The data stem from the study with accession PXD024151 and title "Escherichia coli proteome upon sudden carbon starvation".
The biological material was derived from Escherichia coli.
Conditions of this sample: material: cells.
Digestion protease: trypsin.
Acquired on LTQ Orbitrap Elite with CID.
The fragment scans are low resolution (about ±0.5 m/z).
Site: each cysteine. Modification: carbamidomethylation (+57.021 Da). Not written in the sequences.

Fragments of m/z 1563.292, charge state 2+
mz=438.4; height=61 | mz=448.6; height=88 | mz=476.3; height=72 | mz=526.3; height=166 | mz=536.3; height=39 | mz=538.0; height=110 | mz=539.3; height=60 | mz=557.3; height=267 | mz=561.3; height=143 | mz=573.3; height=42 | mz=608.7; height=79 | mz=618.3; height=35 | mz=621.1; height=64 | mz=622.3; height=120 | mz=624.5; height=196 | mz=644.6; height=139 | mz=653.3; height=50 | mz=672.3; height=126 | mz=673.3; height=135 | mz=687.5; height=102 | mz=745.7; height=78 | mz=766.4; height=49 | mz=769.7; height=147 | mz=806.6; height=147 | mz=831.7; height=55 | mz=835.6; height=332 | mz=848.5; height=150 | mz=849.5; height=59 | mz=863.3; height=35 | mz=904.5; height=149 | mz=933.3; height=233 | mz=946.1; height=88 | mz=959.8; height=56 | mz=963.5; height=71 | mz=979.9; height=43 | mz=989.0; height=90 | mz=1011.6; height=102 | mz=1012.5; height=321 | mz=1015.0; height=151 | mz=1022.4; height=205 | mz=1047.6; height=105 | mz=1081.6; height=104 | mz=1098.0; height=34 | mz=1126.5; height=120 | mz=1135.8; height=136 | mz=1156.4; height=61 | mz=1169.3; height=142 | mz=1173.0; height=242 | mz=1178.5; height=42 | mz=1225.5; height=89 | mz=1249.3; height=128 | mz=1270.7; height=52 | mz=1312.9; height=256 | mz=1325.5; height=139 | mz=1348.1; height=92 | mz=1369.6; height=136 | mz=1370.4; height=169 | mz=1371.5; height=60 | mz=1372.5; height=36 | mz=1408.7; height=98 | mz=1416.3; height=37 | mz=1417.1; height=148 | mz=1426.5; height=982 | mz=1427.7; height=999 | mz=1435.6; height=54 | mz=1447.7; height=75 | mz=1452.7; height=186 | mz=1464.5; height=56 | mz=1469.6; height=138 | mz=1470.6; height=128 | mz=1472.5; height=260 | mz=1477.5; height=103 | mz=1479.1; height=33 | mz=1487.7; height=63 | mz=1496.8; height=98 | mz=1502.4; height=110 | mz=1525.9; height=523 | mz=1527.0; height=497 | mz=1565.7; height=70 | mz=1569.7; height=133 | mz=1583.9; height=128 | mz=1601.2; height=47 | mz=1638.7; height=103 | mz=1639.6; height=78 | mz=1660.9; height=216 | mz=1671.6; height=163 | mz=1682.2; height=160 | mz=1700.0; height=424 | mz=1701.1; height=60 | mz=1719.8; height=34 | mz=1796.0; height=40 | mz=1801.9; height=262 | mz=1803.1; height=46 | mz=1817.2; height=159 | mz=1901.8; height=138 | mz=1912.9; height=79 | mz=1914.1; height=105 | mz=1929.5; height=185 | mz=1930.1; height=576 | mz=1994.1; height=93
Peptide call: QGVGLVVDPMSLQYLVGGSVDYTEGLEGSR [high]
Chemical formula: C136H217N35O47S | Intensity explained: 43% | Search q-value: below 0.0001 | From protein: Iron-sulfur cluster insertion protein ErpA (erpA, P0ACC5) | Species: Escherichia coli | Precursor neutral mass: 3124.569 Da
Identified fragments: 1427.7 is y14 isotope, 1426.5 is y14, 1930.1 is y18, 1525.9 is y15, 1527.0 is y15 isotope, 1700.0 is b16, 1801.9 is y17, 1312.9 is y12, 1022.4 is y19^2+, 848.5 is y8 or b9-NH3, 561.3 is y5, 1369.6 is y13, 1583.9 is b15-NH3, 1126.5 is y10, 1638.7 is y16, 1011.6 is y9, 1408.7 is y14-H2O, 1225.5 is y11, 1912.9 is y18-NH3, 1639.6 is y16 isotope, 1487.7 is b14, 438.4 is b5-NH3, 1701.1 is b16 isotope, 1601.2 is b15, 1796.0 is b18-H2O, 536.3 is b6-H2O, 618.3 is y6